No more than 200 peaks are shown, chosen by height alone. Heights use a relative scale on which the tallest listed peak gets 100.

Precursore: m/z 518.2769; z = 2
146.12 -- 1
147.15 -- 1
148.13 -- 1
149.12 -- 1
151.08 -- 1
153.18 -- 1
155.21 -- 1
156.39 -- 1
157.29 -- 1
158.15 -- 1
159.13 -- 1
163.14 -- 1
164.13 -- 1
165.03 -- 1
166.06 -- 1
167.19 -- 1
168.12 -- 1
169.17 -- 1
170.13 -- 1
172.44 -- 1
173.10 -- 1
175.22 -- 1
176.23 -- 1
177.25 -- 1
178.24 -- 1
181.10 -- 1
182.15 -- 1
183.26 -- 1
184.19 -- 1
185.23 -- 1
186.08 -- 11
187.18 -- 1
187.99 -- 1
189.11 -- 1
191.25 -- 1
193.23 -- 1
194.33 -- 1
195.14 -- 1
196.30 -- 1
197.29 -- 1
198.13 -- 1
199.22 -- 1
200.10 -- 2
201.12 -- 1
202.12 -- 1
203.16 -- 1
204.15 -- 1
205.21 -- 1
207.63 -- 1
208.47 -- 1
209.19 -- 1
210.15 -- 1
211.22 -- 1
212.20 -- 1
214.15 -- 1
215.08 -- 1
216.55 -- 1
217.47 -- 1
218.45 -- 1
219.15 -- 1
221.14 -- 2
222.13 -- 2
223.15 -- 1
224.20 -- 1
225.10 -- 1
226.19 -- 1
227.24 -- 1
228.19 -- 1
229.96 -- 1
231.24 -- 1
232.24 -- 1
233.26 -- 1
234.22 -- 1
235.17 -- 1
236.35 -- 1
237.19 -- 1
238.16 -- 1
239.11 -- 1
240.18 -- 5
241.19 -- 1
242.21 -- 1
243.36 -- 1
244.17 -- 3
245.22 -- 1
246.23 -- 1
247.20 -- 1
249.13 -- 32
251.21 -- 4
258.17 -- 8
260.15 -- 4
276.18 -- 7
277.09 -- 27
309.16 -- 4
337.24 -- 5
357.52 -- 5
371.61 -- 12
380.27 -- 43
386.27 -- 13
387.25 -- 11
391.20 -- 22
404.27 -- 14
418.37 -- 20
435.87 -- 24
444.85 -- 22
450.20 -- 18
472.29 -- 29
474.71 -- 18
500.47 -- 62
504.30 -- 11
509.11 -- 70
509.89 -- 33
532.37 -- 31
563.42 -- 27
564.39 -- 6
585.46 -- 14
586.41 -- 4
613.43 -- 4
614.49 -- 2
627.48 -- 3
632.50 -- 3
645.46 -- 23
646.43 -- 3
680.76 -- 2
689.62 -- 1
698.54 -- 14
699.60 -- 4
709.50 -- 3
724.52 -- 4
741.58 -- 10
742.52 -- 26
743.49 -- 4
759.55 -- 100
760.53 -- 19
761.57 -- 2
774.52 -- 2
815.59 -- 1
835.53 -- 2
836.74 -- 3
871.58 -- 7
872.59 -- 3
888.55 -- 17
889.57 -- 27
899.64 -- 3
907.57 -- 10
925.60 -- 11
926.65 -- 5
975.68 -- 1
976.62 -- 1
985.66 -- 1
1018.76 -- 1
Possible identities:
#1 FENLKQEK 99%
Modifications: none; Calculated mass: 1034.5397 Da; Share of listed intensity explained: 55%; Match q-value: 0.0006; Species: Staphylococcus aureus; Order taken from the database: none
Peaks accounted for:
276.18 → y2
404.27 → y3
532.37 → y4
645.46 → y5
759.55 → y6
380.27 → y6²⁺
888.55 → y7
444.85 → y7²⁺
277.09 → b2
391.20 → b3
504.30 → b4
632.50 → b5
889.57 → b7
258.17 → y2-H2O
386.27 → y3-H2O
627.48 → y5-H2O
741.58 → y6-H2O
435.87 → y7-H2O²⁺
260.15 → b2-NH3
249.13 → a2
742.52 → b6-H2O or y6-NH3
509.11 → prec-H2O²⁺
646.43 → y5+i

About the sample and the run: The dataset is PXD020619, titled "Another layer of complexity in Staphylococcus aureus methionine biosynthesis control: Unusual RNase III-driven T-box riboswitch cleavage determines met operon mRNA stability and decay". The sample is from Staphylococcus aureus subsp. aureus str. Newman. The proteins had been digested by trypsin. Fragment tolerance: 0.5 m/z.